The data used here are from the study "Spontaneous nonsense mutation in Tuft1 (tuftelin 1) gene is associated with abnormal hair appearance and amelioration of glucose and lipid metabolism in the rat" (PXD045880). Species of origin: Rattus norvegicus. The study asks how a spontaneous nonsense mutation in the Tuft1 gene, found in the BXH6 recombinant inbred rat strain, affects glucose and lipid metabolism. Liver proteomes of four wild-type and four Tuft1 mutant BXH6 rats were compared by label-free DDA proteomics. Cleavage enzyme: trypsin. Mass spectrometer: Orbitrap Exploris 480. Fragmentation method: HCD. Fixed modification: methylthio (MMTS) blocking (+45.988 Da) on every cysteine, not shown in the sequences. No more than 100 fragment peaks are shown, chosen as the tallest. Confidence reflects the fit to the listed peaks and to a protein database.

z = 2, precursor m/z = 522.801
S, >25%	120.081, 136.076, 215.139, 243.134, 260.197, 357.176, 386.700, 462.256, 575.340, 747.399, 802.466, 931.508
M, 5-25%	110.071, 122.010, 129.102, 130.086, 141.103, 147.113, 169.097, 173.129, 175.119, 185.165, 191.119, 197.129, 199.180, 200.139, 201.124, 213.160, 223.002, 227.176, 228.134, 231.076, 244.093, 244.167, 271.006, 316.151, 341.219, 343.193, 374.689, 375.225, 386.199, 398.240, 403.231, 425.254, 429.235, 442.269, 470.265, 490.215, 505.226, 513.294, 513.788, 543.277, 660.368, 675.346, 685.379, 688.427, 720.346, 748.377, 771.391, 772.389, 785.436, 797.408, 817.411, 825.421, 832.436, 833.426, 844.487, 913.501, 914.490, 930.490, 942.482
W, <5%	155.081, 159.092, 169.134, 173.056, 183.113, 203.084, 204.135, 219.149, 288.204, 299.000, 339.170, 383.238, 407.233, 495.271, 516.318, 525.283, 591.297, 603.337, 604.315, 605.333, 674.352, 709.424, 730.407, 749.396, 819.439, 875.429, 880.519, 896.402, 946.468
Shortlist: {"LENIISDLK": "99%"}
PTMs: none
Chemical formula: C46H81N11O16
Share of listed intensity explained: 52%
Neutral mass: 1043.587 Da
Explained peaks: 147.113 y1; 260.197 y2; 375.225 y3; 462.256 y4; 575.340 y5; 688.427 y6; 802.466 y7; 931.508 y8; 243.134 b2; 357.176 b3; 470.265 b4; 129.102 y1-H2O; 130.086 y1-NH3; 785.436 y7-NH3; 913.501 y8-H2O; 914.490 y8-NH3; 339.170 b3-H2O; 215.139 a2; 442.269 a4; 173.129 int(IS-CO); 183.113 int(IS-H2O); 199.180 int(II-CO); 200.139 int(NI-CO); 201.124 int(IS); 227.176 int(II); 228.134 int(NI); 244.093 int(EN); 316.151 int(ISD); 341.219 int(NII); 429.235 int(IISD)